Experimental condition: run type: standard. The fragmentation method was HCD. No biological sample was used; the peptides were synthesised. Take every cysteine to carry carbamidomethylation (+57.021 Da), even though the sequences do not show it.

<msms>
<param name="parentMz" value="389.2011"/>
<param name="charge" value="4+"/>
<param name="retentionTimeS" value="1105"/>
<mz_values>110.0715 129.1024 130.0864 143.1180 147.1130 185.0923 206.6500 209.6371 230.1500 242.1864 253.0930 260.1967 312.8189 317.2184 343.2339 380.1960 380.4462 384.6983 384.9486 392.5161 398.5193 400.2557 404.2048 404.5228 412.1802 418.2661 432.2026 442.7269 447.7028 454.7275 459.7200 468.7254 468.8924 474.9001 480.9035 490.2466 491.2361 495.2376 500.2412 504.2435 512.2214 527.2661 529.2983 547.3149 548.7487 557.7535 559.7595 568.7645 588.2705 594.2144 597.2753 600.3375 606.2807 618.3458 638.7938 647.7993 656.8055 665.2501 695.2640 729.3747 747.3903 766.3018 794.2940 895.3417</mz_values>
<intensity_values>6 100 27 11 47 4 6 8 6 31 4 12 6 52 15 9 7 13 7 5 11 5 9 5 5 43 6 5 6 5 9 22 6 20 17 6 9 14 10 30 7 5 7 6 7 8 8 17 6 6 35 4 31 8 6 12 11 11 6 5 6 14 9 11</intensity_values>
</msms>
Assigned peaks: 129.1024 -> y1-H2O, 317.2184 -> y3, 147.1130 -> y1, 418.2661 -> y4, 597.2753 -> y11-H2O²⁺, 242.1864 -> b2, 606.2807 -> y11²⁺, 504.2435 -> b9²⁺, 130.0864 -> y1-NH3, 468.7254 -> b8²⁺, 568.7645 -> b10²⁺, 480.9035 -> y13³⁺, 343.2339 -> b3, 495.2376 -> b9-H2O²⁺, 384.6983 -> precursor-H2O⁴⁺, 260.1967 -> y2, 647.7993 -> b12²⁺, 656.8055 -> y12²⁺, 665.2501 -> internal PDDHEA, 500.2412 -> y9²⁺, 404.2048 -> b7²⁺, 459.7200 -> b8-H2O²⁺, 491.2361 -> y9-H2O²⁺, 559.7595 -> b10-H2O²⁺, 618.3458 -> y6, 557.7535 -> y10²⁺, 209.6371 -> y4²⁺, 548.7487 -> y10-H2O²⁺, 384.9486 -> precursor-NH3⁴⁺, 529.2983 -> y5-H2O, 110.0715 -> immonium H, 432.2026 -> b12³⁺, 312.8189 -> b8³⁺, 594.2144 -> internal PDDHE, 747.3903 -> y7, 638.7938 -> b12-H2O²⁺, 230.1500 -> internal KT, 729.3747 -> y7-H2O, 400.2557 -> y4-H2O, 404.5228 -> y11³⁺, 442.7269 -> y8²⁺, 253.0930 -> internal DH, 600.3375 -> y6-H2O
Best candidate: LKTPDDHEAETGIK
Reliability: near certain
Could also be: none
Modified residues: none; Formula: C66H108N18O25; Theoretical neutral mass: 1552.7733 Da; Bonds covered: 13 of 13; Observed mass: 1552.775 Da; Stretches of unproven order: none